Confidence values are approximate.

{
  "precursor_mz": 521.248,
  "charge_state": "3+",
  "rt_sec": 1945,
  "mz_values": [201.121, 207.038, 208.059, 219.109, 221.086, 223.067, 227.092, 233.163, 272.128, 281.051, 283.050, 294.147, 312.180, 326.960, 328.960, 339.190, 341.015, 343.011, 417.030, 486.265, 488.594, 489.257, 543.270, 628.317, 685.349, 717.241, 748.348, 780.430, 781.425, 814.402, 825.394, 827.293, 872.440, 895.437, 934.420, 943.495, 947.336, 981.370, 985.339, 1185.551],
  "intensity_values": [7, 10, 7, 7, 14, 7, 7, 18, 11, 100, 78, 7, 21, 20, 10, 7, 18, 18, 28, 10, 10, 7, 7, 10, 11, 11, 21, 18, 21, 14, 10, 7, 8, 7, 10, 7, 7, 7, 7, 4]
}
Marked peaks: y6 at 748.348, b7 at 814.402, b3 at 272.128, y7 at 934.420, y4-H2O at 486.265, b6 at 628.317
Plausible peptides: {"DGVKPMWEDDKNK": "90%"}
Molecular formula: C67H104N18O23S; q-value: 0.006; Residues whose order the peaks leave open: D1-V3, K4-M6, E8-K13

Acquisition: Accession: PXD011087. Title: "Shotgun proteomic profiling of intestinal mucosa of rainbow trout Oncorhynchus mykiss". Sample organism: Oncorhynchus mykiss. Recorded for this sample: material: posterior intestinal mucosa; treatment: Yersinia ruckeri biotype 2 (A7959-11) bath exposure; time: 3 days post exposure; extract: FASP tryptic digest. The digesting enzyme was trypsin. The data come from TripleTOF 5600.